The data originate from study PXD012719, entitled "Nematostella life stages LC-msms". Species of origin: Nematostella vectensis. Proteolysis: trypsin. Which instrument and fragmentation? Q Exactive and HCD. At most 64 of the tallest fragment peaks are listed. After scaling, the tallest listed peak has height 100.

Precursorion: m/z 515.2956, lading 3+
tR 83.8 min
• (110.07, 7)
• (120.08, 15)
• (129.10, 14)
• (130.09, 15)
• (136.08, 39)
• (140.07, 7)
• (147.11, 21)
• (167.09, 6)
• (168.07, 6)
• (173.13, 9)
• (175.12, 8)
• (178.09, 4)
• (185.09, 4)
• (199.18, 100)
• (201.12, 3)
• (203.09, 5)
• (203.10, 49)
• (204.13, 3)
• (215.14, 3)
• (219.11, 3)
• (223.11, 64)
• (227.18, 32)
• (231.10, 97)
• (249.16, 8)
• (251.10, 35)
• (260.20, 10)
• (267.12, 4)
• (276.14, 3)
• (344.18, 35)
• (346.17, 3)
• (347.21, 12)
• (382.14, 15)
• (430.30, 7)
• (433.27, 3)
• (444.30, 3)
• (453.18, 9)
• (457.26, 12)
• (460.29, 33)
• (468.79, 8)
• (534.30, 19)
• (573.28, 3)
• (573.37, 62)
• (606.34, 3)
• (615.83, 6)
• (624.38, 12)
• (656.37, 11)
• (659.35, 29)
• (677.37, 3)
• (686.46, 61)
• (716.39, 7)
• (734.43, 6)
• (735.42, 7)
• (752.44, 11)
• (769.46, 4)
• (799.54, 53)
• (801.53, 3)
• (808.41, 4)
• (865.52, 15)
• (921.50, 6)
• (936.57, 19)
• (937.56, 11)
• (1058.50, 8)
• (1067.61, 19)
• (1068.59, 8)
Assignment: IISYMAIQH(+57.02)GLIK (moderate)
Labelled peaks:
m/z 110.07: immonium H
m/z 129.10: y1-H2O
m/z 130.09: y1-NH3
m/z 136.08: immonium Y
m/z 147.11: y1
m/z 199.18: a2
m/z 227.18: b2
m/z 260.20: y2
m/z 382.14: int SYM
m/z 430.30: y4
m/z 433.27: y7++
m/z 453.18: int SYMA
m/z 468.79: y8++
m/z 534.30: y9++
m/z 615.83: y10++
m/z 624.38: y5
m/z 659.35: y11++
m/z 735.42: y6-NH3
m/z 752.44: y6
m/z 865.52: y7
m/z 936.57: y8
m/z 1067.61: y9